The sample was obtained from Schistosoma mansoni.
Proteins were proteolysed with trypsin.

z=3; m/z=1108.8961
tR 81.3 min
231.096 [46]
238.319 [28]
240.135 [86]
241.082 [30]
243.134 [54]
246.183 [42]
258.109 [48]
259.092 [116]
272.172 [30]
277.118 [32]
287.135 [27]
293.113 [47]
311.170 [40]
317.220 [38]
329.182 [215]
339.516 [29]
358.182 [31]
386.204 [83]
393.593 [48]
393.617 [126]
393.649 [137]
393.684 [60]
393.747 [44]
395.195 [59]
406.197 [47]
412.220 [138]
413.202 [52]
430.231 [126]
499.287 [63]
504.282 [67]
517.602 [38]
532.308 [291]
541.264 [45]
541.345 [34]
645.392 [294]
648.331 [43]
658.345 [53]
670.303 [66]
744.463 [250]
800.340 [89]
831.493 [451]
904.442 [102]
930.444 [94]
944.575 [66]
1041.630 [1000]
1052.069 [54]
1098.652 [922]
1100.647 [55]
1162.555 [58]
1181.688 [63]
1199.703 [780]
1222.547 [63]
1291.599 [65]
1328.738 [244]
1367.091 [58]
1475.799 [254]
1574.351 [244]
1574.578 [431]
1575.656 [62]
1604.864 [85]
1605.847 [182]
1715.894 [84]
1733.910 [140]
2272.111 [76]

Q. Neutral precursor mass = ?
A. 3323.666 Da; that is (m/z − 1.00728) times 3.

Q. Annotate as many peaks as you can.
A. y2 +VK (246.183) | y3 +A (317.220) | y5 +TN (532.308) | y6 +L (645.392) | y7 +V (744.463) | y8 +S (831.493) | y9 +L (944.575) | y10 +P (1041.630) | y11 +G (1098.652) | y12 +T (1199.703) | y13 +E (1328.738) | y14 +F (1475.799) | y15 +E (1604.864) | y19++ (1052.069) | b3 +TNL (329.182) | b4 +T (430.231) | b8 (930.444) | b10 +YE (1222.547) | y12-H2O (1181.688) | y16-NH3 (1715.894) | b3-H2O (311.170) | b4-H2O (412.220) | b4-NH3 (413.202) | b5-H2O (541.264) | b6-H2O (670.303) | b7-NH3 (800.340) | internal-TE (231.096) | internal-EE-H2O (241.082) | internal-EL (243.134) | internal-QE (258.109) | internal-EE (259.092) | internal-EF (277.118) | internal-TNA (287.135) | internal-YE (293.113) | internal-EKQ (386.204) | internal-ELY (406.197) | internal-IEKQ (499.287)

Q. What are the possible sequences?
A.
- TNLTEEELYEIEKQEFETGPLSVLTNAVK (prob. 0.99)